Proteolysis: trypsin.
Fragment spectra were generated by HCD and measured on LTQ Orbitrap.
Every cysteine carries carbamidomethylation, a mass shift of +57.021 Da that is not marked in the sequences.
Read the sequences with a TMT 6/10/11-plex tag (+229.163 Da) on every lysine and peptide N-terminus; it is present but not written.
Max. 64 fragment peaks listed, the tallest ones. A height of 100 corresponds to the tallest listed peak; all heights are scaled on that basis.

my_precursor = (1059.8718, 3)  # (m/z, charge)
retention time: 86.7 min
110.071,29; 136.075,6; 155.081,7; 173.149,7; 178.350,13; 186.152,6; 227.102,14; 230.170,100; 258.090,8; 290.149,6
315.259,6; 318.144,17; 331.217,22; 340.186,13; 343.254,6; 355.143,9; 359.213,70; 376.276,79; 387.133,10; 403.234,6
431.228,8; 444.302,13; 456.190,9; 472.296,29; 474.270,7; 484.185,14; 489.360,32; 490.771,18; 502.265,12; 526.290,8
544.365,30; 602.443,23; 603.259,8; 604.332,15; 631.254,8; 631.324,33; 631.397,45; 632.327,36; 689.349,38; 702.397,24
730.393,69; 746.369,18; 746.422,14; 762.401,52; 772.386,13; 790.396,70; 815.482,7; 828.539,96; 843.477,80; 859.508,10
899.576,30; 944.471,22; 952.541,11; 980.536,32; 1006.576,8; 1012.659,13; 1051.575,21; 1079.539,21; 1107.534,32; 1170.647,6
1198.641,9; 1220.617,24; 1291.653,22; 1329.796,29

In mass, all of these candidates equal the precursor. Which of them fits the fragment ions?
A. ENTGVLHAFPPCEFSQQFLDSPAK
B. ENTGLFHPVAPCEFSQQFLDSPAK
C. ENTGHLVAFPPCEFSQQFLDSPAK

A

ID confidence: 99%
Assigned peaks: y1 = 376.276, y3 = 544.365, y4 = 631.397, y5 = 746.422, y6 = 859.508, y7 = 1006.576, b1 = 359.213, b4 = 631.324, b5 = 730.393, b6 = 843.477, b7 = 980.536, b7^2+ = 490.771, b8 = 1051.575, b8^2+ = 526.290, b9 = 1198.641, a1 = 331.217, a5 = 702.397, a6 = 815.482, a7 = 952.541, a9 = 1170.647, internal-PPC = 355.143, internal-PCE = 387.133, internal-PPCE = 484.185, internal-PPCEF = 631.254, imm H = 110.071, tag ion = 230.170